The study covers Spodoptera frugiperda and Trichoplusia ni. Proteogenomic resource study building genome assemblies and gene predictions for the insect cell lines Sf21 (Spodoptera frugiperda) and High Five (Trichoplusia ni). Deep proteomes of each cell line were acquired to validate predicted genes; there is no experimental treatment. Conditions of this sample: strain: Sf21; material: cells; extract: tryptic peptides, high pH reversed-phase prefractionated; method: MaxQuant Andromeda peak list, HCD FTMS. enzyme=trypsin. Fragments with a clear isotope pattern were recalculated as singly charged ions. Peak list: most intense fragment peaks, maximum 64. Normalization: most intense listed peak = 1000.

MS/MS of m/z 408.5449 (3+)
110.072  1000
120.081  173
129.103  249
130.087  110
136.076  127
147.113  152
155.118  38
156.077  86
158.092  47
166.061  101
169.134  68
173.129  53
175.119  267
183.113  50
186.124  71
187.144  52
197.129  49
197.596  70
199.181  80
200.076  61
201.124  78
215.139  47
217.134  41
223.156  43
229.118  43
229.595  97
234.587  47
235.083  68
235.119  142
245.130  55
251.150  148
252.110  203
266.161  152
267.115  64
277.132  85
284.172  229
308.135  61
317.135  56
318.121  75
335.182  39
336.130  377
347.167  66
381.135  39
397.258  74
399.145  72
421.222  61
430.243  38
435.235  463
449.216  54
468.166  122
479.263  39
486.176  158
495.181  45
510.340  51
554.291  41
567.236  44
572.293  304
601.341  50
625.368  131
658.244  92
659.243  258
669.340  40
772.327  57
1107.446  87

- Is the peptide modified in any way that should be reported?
  Yes - oxidation on M3.

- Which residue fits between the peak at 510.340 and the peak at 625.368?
  The gap comes to 115.028. The residue that fits is aspartate (D), residue mass 115.027.

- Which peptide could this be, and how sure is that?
  HNM[Oxidation]SIDIIHK - 0.99

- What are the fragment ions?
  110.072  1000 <H immonium>
120.081  173 <unknown>
129.103  249 <y(1)-H2O>
130.087  110 <y(1)-NH3>
136.076  127 <unknown>
147.113  152 <y(1)>
155.118  38 <unknown>
156.077  86 <unknown>
158.092  47 <unknown>
166.061  101 <unknown>
169.134  68 <unknown>
173.129  53 <unknown>
175.119  267 <unknown>
183.113  50 <unknown>
186.124  71 <unknown>
187.144  52 <unknown>
197.129  49 <unknown>
197.596  70 <unknown>
199.181  80 <unknown>
200.076  61 <b(3)++>
201.124  78 <unknown>
215.139  47 <unknown>
217.134  41 <unknown>
223.156  43 <unknown>
229.118  43 <unknown>
229.595  97 <unknown>
234.587  47 <b(4)-H2O++>
235.083  68 <b(2)-NH3>
235.119  142 <unknown>
245.130  55 <unknown>
251.150  148 <unknown>
252.110  203 <b(2)>
266.161  152 <y(2)-H2O>
267.115  64 <unknown>
277.132  85 <unknown>
284.172  229 <y(2)>
308.135  61 <unknown>
317.135  56 <unknown>
318.121  75 <unknown>
335.182  39 <unknown>
336.130  377 <unknown>
347.167  66 <unknown>
381.135  39 <b(3)-H2O>
397.258  74 <y(3)>
399.145  72 <b(3)>
421.222  61 <unknown>
430.243  38 <unknown>
435.235  463 <unknown>
449.216  54 <unknown>
468.166  122 <b(4)-H2O>
479.263  39 <DIIH internal>
486.176  158 <b(4)>
495.181  45 <unknown>
510.340  51 <y(4)>
554.291  41 <unknown>
567.236  44 <unknown>
572.293  304 <unknown>
601.341  50 <unknown>
625.368  131 <y(5)>
658.244  92 <unknown>
659.243  258 <unknown>
669.340  40 <unknown>
772.327  57 <unknown>
1107.446  87 <unknown>